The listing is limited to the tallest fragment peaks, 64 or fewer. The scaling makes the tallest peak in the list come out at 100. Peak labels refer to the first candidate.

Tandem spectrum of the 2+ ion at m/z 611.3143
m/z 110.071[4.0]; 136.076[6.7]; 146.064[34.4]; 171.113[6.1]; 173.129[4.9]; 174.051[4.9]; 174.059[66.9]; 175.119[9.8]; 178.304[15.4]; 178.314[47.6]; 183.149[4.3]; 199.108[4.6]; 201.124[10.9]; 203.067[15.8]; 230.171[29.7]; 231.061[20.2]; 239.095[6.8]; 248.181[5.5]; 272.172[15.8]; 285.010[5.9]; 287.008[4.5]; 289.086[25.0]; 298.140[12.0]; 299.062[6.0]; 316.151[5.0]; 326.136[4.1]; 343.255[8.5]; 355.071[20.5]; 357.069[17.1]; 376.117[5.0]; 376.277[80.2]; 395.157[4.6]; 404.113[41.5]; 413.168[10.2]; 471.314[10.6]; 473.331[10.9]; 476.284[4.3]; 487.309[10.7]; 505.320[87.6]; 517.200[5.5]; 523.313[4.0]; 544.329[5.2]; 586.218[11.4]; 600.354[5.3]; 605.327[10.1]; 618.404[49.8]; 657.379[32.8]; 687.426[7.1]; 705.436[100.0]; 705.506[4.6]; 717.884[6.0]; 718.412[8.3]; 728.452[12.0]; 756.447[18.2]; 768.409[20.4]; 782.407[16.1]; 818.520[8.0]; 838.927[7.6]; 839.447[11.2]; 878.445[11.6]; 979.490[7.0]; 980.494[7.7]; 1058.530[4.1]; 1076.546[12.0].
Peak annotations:
ion	m/z
a_1	146.064
internal LS-CO	173.129
b_1	174.059
internal LS	201.124
internal DD-CO	203.067
whole tag	230.171
internal DD	231.061
b_2	289.086
internal DLS-H2O	298.140
internal DLS	316.151
a_3	376.117
y_1	376.277
b_3	404.113
y_2-H2O	487.309
y_2	505.320
b_4	517.200
b_5-H2O	586.218
y_3	618.404
y_4-H2O	687.426
y_4	705.436
y_5	818.520
Hits:
- (ac)-MDDLSLEK(tmt) (secure, 99%)
Monoisotopic mass: 1220.6161 Da; Error: -1.7 ppm; Bonds covered: 7 of 7; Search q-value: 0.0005; Neutral mass: 1220.614 Da; Order not fixed by the main ion series: none

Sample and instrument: This one is from Arabidopsis thaliana. The sample: strain: Col-4; material: seedlings; genotype: wild type; medium: half-strength Murashige and Skoog, 1% sucrose, agar; fraction: 5. Digestion: trypsin. The instrument in this experiment was Orbitrap Fusion Lumos; ions were fragmented by HCD.